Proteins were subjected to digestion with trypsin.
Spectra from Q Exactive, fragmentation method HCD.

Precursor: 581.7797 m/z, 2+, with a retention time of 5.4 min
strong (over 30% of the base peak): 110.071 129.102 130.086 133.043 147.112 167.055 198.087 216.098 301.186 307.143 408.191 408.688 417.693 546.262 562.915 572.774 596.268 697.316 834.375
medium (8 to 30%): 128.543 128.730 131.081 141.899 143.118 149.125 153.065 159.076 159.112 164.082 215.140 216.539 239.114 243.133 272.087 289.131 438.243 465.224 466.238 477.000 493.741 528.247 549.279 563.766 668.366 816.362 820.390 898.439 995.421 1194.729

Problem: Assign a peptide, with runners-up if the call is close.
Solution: ASGLHTSTTC[+57.0215]K
Certainty: very strong
Not ruled out: none found

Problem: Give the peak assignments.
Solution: 110.071 [imm H] | 129.102 [y1-H2O] | 130.086 [y1-NH3] | 131.081 [a2] | 133.043 [imm C(cam)] | 147.112 [y1] | 159.076 [b2] | 198.087 [b3-H2O] | 216.098 [b3] | 239.114 [int HT] | 289.131 [y2-H2O] | 307.143 [y2] | 408.191 [y3] | 408.688 [y7-H2O 2+] | 417.693 [y7 2+] | 438.243 [a5] | 465.224 [y8-H2O 2+] | 466.238 [b5] | 493.741 [y9-H2O 2+] | 546.262 [y10 2+] | 549.279 [b6-H2O] | 572.774 [parent-H2O 2+] | 596.268 [y5] | 697.316 [y6] | 816.362 [y7-H2O] | 834.375 [y7]

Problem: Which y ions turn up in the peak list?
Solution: y1, y2, y3, y5, y6, y7 and y10.

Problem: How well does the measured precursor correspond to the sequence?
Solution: Since the calculated m/z is 581.7797, the error works out to 0.0 ppm.